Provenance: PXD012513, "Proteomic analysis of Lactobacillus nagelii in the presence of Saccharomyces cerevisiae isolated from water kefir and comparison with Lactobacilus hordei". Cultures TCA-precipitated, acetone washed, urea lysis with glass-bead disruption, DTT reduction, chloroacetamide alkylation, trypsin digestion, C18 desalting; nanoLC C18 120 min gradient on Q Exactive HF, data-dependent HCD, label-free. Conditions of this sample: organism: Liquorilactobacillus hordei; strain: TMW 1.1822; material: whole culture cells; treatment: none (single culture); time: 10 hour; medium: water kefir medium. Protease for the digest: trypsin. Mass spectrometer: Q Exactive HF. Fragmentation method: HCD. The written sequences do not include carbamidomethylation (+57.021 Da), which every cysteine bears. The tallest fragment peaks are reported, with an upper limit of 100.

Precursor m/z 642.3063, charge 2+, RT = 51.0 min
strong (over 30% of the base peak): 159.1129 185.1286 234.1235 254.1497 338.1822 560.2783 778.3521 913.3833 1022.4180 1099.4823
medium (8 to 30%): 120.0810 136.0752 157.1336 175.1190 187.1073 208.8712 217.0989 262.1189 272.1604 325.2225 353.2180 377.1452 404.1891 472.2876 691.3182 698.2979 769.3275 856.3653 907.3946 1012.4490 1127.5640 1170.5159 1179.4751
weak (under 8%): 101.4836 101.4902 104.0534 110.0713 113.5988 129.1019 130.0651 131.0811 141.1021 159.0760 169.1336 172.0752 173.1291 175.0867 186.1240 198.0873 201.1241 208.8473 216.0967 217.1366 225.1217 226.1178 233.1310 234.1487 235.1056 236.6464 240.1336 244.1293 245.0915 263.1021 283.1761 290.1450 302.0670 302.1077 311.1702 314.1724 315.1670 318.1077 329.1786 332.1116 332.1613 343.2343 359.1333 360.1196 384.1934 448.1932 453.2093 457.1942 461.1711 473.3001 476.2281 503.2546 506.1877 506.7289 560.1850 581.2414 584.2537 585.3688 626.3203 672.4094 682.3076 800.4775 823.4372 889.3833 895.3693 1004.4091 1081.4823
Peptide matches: {"IASVGSANMDYR": "confident, 99%"}
Mods: none
Formula: C53H86N16O19S
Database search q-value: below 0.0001
Organism: Liquorilactobacillus hordei
Order not shown by the fragments: none
Identified fragments: [(104.0534, "imm M"), (131.0811, "int AS-CO"), (136.0752, "imm Y"), (157.1336, "a2"), (159.0760, "int AS"), (159.1129, "int SV-CO"), (175.1190, "y1"), (185.1286, "b2"), (187.1073, "int SV"), (198.0873, "int GSA-H2O"), (216.0967, "int GSA"), (226.1178, "int SVG-H2O"), (244.1293, "int SVG"), (254.1497, "b3-H2O"), (272.1604, "b3"), (315.1670, "int ASVG"), (338.1822, "y2"), (353.2180, "b4-H2O"), (448.1932, "y8-H2O++"), (453.2093, "y3"), (457.1942, "y8++"), (506.7289, "y9++"), (584.2537, "y4"), (698.2979, "y5"), (769.3275, "y6"), (856.3653, "y7"), (895.3693, "y8-H2O"), (913.3833, "y8"), (1012.4490, "y9"), (1081.4823, "y10-H2O"), (1099.4823, "y10"), (1170.5159, "y11")]
Likely co-fragmented peptide: NFDESMGVNDR, 2+, precursor 642.27. Ions: b2 262.1189, y2 290.1450, b3 377.1452, y3 404.1891, y4 503.2546, b4 506.1877, y5 560.2783, y6 691.3182, y7 778.3521, y8 907.3946, y9 1022.4180